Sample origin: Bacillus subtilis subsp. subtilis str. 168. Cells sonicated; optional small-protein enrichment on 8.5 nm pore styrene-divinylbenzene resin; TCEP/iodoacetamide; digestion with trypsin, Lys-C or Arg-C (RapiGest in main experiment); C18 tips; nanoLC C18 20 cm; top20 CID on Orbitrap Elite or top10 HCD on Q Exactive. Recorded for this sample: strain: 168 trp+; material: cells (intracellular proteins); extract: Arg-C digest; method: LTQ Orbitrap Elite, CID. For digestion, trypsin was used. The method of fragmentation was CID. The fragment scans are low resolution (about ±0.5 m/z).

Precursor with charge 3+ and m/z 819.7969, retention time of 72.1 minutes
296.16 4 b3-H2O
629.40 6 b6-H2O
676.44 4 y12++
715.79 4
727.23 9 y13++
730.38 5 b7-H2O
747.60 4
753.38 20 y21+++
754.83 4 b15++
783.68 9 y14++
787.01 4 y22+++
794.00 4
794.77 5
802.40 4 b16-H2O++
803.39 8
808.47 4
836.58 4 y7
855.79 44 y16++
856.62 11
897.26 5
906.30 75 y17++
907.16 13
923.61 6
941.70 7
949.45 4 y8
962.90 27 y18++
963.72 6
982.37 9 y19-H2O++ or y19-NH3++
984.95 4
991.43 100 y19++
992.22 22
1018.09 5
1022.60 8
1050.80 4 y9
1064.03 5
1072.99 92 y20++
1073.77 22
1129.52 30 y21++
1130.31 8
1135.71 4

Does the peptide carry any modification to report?
No, none to report.

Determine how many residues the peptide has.
23 residues.

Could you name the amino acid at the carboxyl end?
Arginine, i.e. R.

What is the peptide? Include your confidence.
#1 VTIYGLTSGLTTLSTIFTTLAKR | almost certain

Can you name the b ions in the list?
b15.

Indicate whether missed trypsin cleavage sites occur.
1, after K22.

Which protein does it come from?
Aspartokinase 2 (lysC, P08495), residues 264 to 286 (shared; other genes: 1).